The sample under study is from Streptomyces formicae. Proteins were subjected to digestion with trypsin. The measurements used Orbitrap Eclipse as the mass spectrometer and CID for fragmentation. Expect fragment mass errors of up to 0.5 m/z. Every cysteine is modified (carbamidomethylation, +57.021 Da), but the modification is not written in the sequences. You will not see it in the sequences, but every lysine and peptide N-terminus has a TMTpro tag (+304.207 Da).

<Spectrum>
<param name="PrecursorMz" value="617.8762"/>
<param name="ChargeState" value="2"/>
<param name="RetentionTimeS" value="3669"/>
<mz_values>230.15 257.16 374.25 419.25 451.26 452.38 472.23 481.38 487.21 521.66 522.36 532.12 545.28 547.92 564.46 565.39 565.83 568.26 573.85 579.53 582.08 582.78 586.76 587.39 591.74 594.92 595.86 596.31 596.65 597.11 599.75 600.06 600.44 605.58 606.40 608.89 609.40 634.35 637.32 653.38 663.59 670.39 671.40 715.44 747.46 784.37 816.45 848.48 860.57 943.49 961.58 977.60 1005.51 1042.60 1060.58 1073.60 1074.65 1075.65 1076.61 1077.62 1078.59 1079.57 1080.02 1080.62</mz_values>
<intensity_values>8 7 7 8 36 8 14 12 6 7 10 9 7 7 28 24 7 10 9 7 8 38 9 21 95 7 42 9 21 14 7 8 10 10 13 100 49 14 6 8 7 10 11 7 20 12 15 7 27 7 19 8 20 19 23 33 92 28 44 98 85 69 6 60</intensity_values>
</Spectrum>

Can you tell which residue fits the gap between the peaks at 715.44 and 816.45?
The gap is 101.01, which matches threonine (T), residue mass 101.05.

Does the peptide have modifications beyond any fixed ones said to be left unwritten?
Nope.

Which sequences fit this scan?
- NTNLLTVR	99%

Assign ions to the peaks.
{"y_2-NH3": 257.16, "b_1": 419.25, "a_3": 606.40, "precursor-H2O^2+": 608.89, "b_3": 634.35, "y_6": 715.44, "b_4": 747.46, "y_7": 816.45, "b_5": 860.57, "b_6-H2O": 943.49, "b_6": 961.58, "b_7-H2O": 1042.60, "b_7": 1060.58}

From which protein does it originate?
histidine kinase (KY5_5367, A0A291QG16), residues 124 to 131; it is shared, with other genes numbering 1.

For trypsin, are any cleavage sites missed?
It has none.

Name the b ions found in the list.
b1, b3, b4, b5, b6 and b7.

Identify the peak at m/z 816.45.
The peak at m/z 816.45 belongs to y_7, i.e. the last 7 residues (TNLLTVR), charge 1+.